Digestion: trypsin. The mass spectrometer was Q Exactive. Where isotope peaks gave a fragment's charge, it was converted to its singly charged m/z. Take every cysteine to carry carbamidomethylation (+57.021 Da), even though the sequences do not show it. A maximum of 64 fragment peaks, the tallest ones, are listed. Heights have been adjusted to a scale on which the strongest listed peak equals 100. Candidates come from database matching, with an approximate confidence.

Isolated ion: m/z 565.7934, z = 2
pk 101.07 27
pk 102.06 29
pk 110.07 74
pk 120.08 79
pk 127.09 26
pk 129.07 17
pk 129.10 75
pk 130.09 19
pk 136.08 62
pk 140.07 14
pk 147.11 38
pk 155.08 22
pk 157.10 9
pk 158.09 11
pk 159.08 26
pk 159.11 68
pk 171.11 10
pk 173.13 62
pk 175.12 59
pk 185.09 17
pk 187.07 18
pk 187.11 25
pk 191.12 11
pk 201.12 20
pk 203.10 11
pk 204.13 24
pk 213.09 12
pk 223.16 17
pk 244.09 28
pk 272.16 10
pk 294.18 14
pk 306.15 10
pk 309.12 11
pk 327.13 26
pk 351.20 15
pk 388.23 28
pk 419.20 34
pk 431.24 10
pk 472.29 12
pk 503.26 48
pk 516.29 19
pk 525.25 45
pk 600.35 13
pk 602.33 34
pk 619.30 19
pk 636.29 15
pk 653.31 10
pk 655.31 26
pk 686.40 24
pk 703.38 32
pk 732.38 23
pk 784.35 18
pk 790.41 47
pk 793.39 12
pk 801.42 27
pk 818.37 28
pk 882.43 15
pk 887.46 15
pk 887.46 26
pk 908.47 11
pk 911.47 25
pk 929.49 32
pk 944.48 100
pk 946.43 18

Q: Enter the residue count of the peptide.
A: Residue count: 12.

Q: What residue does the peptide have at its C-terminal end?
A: Arginine, i.e. R.

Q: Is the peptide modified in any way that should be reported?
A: Negative.

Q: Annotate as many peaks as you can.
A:
  175.12 y1
  388.23 y4
  503.26 y5
  602.33 y6
  703.38 y7
  790.41 y8
  887.46 y9
  944.48 y10
  187.11 b2
  158.09 y1-17
  159.11 a2

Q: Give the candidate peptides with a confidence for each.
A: SVGPSTVDGGVR (99%)

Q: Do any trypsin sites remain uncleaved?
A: None were missed.

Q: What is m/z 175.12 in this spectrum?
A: Peak at m/z 175.12, assigned y1: the last residue (R), charge 1+.